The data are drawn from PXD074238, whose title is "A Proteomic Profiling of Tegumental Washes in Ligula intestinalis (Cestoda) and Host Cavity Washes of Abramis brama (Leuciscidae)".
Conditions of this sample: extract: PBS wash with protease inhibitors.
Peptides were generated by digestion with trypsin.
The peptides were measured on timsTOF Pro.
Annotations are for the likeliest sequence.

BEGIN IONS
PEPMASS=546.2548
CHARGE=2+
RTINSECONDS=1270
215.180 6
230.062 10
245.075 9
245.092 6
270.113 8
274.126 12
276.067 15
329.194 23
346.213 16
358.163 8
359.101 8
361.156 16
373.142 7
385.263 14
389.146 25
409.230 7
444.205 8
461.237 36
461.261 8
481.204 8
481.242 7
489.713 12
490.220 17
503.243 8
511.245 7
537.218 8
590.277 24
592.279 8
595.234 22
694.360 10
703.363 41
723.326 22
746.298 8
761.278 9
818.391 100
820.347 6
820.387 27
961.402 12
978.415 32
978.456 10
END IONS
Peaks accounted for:
int. ED	245.08
b2	274.13
int. C(cam)D	276.07
y3	346.21
int. DLE	358.16
a3	361.16
b3	389.15
y4-NH3	444.21
y4	461.24
y8-NH3^2	481.20
y8^2	489.71
y5	590.28
y6	703.36
b6	746.30
y7	818.39
y8-NH3	961.40
y8	978.42
Candidate: LC(cam)DLEDQAK, 99%
Modifications: carbamidomethylation on C2
Theoretical neutral mass: 1090.4965 Da
Precursor error: -1.3 ppm
Share of listed intensity explained: 59%
Backbone bonds with an ion: 6 of 8
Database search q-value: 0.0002
Neutral mass: 1090.495 Da
Order taken from the database: Q7-K9